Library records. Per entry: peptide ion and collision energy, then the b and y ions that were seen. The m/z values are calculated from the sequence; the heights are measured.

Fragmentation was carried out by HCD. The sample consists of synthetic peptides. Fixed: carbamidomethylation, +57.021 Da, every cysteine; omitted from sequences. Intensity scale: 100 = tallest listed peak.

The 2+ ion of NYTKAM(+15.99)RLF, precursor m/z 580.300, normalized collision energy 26
(166.086,22) = y1
(278.114,71) = b2
(379.161,40) = b3
(391.223,15) = y6^2+
(435.271,9) = y3
(441.219,15) = b7^2+
(441.747,88) = y7^2+
(497.761,50) = b8^2+
(507.256,9) = b4
(523.279,40) = y8^2+
(582.307,16) = y4
(653.344,73) = y5
(781.439,53) = y6
(882.487,100) = y7

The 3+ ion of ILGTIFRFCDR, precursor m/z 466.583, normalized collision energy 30
(175.119,9) = y1
(227.175,4) = b2
(290.146,1) = y2
(450.177,1) = y3
(450.711,1) = y6^2+
(507.253,2) = y7^2+
(557.777,3) = y8^2+
(586.287,100) = y9^2+
(597.245,2) = y4
(642.830,52) = y10^2+

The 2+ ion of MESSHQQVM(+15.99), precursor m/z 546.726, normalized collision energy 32
(166.053,100) = y1
(261.090,17) = b2
(265.122,13) = y2
(414.669,5) = b7^2+
(572.213,4) = b5
(658.298,5) = y5
(700.272,14) = b6
(745.330,4) = y6
(828.331,34) = b7
(832.362,19) = y7
(961.404,12) = y8

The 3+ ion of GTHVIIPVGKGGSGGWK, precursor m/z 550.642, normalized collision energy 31
(147.113,16) = y1
(159.076,3) = b2
(296.135,44) = b3
(333.192,4) = y2
(359.716,18) = b7^2+
(388.706,9) = y8^2+
(390.214,2) = y3
(395.204,34) = b4
(417.217,16) = y9^2+
(447.235,3) = y4
(466.751,3) = y10^2+
(508.288,40) = b5
(515.277,100) = y11^2+
(534.267,4) = y5
(571.819,21) = y12^2+
(591.289,11) = y6
(621.372,47) = b6
(628.362,15) = y13^2+
(648.310,79) = y7
(677.896,21) = y14^2+
(718.425,2) = b7
(746.425,3) = y15^2+
(776.405,8) = y8
(817.493,6) = b8
(833.426,60) = y9
(874.515,3) = b9
(932.495,11) = y10
(1029.548,40) = y11
(1142.632,2) = y12

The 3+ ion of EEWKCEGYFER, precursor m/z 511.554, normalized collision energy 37
(175.119,58) = y1
(226.119,8) = y3^2+
(259.092,4) = b2
(287.137,7) = b4^2+
(304.162,30) = y2
(451.230,100) = y3
(544.745,12) = y8^2+
(614.293,31) = y4
(671.315,54) = y5
(800.357,21) = y6
(960.388,43) = y7
(1088.483,4) = y8

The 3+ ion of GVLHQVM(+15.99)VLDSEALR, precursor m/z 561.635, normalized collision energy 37
(157.097,4) = b2
(175.119,20) = y1
(288.203,4) = y2
(317.687,6) = b6^2+
(359.240,15) = y3
(391.205,16) = b7^2+
(407.240,7) = b4
(488.283,12) = y4
(535.299,16) = b5
(575.315,60) = y5
(634.367,28) = b6
(690.342,100) = y6
(707.361,1) = y12^2+
(763.903,1) = y13^2+
(781.403,39) = b7
(803.426,33) = y7
(880.471,19) = b8
(902.494,15) = y8
(1049.530,1) = y9

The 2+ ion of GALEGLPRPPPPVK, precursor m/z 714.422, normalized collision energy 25
(129.066,1) = b2
(147.113,14) = y1
(242.150,12) = b3
(246.181,1) = y2
(343.234,2) = y3
(371.193,6) = b4
(428.214,13) = b5
(440.287,5) = y4
(444.277,8) = y8^2+
(446.256,3) = b9^2+
(494.782,8) = b10^2+
(500.819,3) = y9^2+
(529.329,21) = y10^2+
(537.340,2) = y5
(541.298,27) = b6
(543.309,11) = b11^2+
(591.835,5) = b12^2+
(593.851,14) = y11^2+
(634.392,17) = y6
(638.351,1) = b7
(641.369,3) = b13^2+
(650.393,18) = y12^2+
(685.911,3) = y13^2+
(790.493,3) = y7
(794.452,18) = b8
(887.546,100) = y8
(891.505,2) = b9
(988.557,2) = b10
(1000.630,5) = y9
(1057.652,20) = y10
(1085.610,1) = b11
(1186.694,8) = y11
(1281.731,15) = b13

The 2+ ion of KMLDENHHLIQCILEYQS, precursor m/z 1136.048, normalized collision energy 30
(106.050,1) = y1
(234.108,14) = y2
(373.227,2) = b3
(397.172,11) = y3
(488.254,12) = b4
(526.214,3) = y4
(559.774,8) = b9^2+
(616.316,9) = b10^2+
(617.296,4) = b5
(639.298,5) = y5
(680.346,13) = b11^2+
(731.339,2) = b6
(760.361,47) = b12^2+
(816.903,55) = b13^2+
(868.398,11) = b7
(873.445,54) = b14^2+
(912.413,2) = y7
(937.966,100) = b15^2+
(1005.457,23) = b8
(1019.498,46) = b16^2+
(1040.472,3) = y8
(1083.527,33) = b17^2+
(1118.541,29) = b9
(1231.625,25) = b10
(1359.684,9) = b11

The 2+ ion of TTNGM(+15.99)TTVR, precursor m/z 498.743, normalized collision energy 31
(203.103,39) = b2
(274.187,5) = y2
(312.163,3) = y5^2+
(375.235,13) = y3
(397.695,4) = y7^2+
(448.219,6) = y8^2+
(476.283,32) = y4
(623.318,12) = y5
(680.340,51) = y6
(794.383,100) = y7
(895.430,7) = y8

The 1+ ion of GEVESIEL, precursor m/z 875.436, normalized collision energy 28
(187.071,69) = b2
(261.145,42) = y2
(286.140,100) = b3
(415.182,96) = b4
(502.214,84) = b5
(615.298,65) = b6
(744.341,32) = b7